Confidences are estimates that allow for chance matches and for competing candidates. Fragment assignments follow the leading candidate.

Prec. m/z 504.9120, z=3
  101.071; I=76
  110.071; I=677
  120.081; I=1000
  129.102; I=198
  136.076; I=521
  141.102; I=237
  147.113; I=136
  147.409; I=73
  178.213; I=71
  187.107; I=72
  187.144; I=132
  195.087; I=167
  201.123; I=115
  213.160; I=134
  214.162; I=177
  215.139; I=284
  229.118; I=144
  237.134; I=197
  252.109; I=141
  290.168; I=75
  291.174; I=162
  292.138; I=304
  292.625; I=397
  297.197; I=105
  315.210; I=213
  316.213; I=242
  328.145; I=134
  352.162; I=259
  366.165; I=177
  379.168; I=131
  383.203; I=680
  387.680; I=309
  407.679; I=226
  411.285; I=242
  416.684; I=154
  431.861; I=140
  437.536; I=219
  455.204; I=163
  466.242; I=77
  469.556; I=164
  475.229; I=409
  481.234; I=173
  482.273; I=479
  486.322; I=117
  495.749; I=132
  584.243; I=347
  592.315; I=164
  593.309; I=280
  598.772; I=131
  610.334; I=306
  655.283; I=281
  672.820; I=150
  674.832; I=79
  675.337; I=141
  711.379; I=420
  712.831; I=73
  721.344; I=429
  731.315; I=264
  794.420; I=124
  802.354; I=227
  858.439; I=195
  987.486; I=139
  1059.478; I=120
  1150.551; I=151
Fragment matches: imm F at 120.081 | y3 at 383.203 | imm H at 110.071 | imm Y at 136.076 | y4 at 482.273 | y12 2+ at 721.344 | y6 at 711.379 | internal PGHYE at 584.243 | y5 at 610.334 | internal PGH at 292.138 | b6 at 655.283 | y5-NH3 at 593.309 | internal PGHYEF at 731.315 | a2 at 141.102 | b7 at 802.354 | internal VH at 237.134 | y7 at 858.439 | y12 3+ at 481.234 | internal GH at 195.087 | internal PGHY at 455.204 | y9 at 1150.551 | y11 2+ at 672.820 | y2-NH3 at 229.118 | internal HN at 252.109 | y8 at 987.486 | b6 2+ at 328.145 | internal TQVH at 466.242 | imm Q at 101.071 | y12-NH3 2+ at 712.831
Peptide: APGHYEFTQVHNL (0.99)
Mods: none | Backbone bonds with an ion: 9 of 12 | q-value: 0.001 | Order taken from the database: G3-H4, H11-L13

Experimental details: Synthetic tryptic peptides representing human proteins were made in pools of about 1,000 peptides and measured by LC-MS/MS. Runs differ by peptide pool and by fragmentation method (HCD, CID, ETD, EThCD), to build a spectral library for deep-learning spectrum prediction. Recorded for this sample: run type: standard; material: synthetic tryptic peptide pool. Spectra from Orbitrap Fusion ETD, fragmentation method HCD. No biological sample was used; the peptides were synthesised.